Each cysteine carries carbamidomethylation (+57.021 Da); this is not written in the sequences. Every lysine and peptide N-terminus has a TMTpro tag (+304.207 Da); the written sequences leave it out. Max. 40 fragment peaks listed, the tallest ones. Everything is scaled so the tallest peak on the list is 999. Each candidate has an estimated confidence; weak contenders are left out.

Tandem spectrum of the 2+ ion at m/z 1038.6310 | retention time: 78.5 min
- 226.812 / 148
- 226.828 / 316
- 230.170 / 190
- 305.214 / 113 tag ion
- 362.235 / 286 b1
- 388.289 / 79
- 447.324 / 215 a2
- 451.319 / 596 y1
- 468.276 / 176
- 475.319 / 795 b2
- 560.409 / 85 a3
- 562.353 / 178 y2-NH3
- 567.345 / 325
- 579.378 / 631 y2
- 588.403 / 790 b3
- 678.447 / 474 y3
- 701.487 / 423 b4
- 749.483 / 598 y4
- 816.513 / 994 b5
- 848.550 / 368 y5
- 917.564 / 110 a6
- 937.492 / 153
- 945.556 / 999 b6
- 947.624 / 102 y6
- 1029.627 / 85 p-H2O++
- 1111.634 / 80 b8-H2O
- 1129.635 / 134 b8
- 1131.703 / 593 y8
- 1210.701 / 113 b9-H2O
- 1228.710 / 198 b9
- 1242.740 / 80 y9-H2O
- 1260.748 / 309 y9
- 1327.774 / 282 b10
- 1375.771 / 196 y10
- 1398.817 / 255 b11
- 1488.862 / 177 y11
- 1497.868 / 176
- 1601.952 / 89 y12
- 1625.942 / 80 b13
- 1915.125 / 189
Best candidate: GIILDEPSVVAVQK (99%)
PTMs: only the fixed ones
Calculated monoisotopic mass: 2075.2487 Da
Mass error: -0.6 ppm
Matched intensity: 86%
Backbone bonds with an ion: 12 of 13
Protein: Cell shape-determining protein MreB (mreB, Q6MR84)
Location: 48-61
Measured neutral mass: 2075.247 Da
Order taken from the database: P7-S8

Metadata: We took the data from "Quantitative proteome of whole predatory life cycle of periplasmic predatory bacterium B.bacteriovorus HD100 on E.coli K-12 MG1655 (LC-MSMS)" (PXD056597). This one is from Bdellovibrio bacteriovorus HD100. Experimental condition: strain: HD100 and K-12 MG1655; material: cell pellet; genotype: wild type; medium: Ca/HEPES buffer. Proteins were subjected to digestion with trypsin. Spectrometer: Orbitrap Fusion Lumos.